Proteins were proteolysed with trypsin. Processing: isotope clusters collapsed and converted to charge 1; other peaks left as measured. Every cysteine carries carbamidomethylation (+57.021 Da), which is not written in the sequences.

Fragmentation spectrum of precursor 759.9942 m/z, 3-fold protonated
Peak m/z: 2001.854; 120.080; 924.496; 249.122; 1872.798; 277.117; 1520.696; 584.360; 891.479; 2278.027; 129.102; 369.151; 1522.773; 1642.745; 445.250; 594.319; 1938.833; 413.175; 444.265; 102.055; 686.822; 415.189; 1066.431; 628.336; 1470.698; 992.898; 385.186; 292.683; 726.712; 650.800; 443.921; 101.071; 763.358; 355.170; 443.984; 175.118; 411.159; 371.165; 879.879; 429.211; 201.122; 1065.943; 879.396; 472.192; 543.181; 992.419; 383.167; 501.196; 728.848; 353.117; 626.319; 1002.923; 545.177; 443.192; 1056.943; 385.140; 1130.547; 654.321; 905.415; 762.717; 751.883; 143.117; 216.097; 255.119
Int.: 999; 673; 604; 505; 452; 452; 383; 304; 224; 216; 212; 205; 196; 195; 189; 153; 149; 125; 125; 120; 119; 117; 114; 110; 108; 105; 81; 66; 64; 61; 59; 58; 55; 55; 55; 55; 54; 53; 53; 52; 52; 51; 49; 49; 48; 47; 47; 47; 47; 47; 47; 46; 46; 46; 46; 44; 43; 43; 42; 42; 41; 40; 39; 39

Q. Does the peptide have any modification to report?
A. Yes, this peptide carries oxidation on M10.

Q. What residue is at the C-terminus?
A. R = arginine.

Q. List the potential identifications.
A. FEEDDGDVAM[Oxidation]NDPQDGPRVR (prob. 99%)

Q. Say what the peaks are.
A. 101.071 = immonium Q | 102.055 = immonium E | 120.080 = immonium F | 175.118 = y1+ | 249.122 = a2+ | 277.117 = b2+ | 292.683 = y5++ | 584.360 = y5+ | 650.800 = y11++ | 879.396 = y16++ | 924.496 = y8+ | 992.419 = y18-H2O++ | 992.898 = y18-NH3++ | 1056.943 = y19-H2O++ | 1065.943 = y19++ | 1470.698 = y13+ | 1642.745 = y15+ | 1872.798 = y17+ | 2001.854 = y18+

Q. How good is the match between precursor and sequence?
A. With a calculated m/z of 759.9941, the error comes to +0.2 ppm.

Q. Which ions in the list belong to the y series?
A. y1, y5, y8, y11, y13, y15, y16, y17, y18 and y19.

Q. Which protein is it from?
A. Nuclear RNA export factor 1 (Nxf1, Q99JX7, Mus musculus), residues 51 to 70.

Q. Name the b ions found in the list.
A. b2.